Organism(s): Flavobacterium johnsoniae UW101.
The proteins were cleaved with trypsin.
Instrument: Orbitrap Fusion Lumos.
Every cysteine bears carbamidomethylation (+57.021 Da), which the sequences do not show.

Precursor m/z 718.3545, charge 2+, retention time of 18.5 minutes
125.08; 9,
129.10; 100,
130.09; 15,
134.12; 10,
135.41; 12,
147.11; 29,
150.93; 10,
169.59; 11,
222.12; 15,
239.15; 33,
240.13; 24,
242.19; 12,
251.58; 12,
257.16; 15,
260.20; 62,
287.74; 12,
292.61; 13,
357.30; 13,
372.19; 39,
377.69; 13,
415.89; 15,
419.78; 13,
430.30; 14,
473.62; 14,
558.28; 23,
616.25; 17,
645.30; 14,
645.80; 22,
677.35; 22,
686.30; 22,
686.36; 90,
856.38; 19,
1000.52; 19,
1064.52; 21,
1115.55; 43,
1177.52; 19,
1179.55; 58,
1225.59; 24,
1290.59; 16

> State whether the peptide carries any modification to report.
Yes: deamidation on N3 and oxidation on M7.

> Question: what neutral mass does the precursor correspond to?
Using (m/z − 1.00728) × 2, the mass is 1434.694 Da.

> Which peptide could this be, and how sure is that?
{"KQN(deam)DEKM(ox)DAVLK": "almost certain"}

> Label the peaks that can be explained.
{"129.10": "y_1-18", "130.09": "y_1-17", "147.11": "y_1", "239.15": "b_2-18", "240.13": "b_2-17", "242.19": "y_2-18", "257.16": "b_2", "260.20": "y_2", "372.19": "b_3", "430.30": "y_4", "616.25": "b_5", "645.30": "b_11^2+", "686.36": "p-64^2+", "1000.52": "y_9-64", "1064.52": "y_9", "1115.55": "y_10-64", "1179.55": "y_10", "1225.59": "b_11-64", "1290.59": "y_11-17"}

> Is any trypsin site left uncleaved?
2: after K1 and K6.

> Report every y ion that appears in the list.
y1, y2, y4, y9 and y10.